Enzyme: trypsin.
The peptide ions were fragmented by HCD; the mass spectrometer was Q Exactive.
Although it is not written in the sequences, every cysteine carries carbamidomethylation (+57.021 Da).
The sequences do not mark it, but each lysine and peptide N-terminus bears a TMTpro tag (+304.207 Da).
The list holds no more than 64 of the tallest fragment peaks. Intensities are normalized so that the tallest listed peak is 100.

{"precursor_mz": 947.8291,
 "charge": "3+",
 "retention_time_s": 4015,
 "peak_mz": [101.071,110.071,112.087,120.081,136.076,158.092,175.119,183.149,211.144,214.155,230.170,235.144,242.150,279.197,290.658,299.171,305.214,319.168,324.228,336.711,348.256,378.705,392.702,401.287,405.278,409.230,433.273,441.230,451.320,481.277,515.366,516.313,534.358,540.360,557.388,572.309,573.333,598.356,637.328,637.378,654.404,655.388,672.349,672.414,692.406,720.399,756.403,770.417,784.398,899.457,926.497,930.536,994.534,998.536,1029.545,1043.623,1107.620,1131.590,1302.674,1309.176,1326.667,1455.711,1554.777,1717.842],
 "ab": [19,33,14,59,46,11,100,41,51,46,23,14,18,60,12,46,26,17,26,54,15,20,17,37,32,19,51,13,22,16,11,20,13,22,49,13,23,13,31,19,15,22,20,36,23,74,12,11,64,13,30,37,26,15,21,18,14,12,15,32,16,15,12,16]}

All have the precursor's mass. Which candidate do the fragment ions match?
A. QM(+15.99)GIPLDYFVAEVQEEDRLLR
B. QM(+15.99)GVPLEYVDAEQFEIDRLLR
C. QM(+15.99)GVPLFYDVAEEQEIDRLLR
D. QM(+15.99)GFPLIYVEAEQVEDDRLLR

Answer: D, QM(+15.99)GFPLIYVEAEQVEDDRLLR. Matched fragment ions of the b and y series: 9 for A, 9 for B, 9 for C and 15 for D.

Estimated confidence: high
Annotated peaks:
175.119 y1+
720.399 b4-CH4SO+
784.398 b4+
279.197 y4++
120.081 immonium F
336.711 y5++
433.273 b1+
211.144 internal PL
557.388 y4+
136.076 immonium Y
183.149 internal PL-CO
930.536 b6-CH4SO+
401.287 y3+
672.414 y5+
405.278 a1+
637.328 b3+
926.497 prec-CH4SO+++
324.228 internal PLI
994.534 b6+
305.214 intact tag
573.333 b3-CH4SO+
540.360 y4-NH3+
655.388 y5-NH3+
1029.545 y17++
672.349 y11++
516.313 b2-CH4SO+
101.071 immonium Q
1043.623 b7-CH4SO+
1717.842 y14-NH3+
1326.667 y11-NH3+
1455.711 y12-NH3+
654.404 y5-H2O+
1107.620 b7+
112.087 immonium R-NH3
899.457 y7-NH3+
572.309 y9++
1131.590 y19++
756.403 a4+
1554.777 y13-NH3+
770.417 y6-NH3+
158.092 y1-NH3+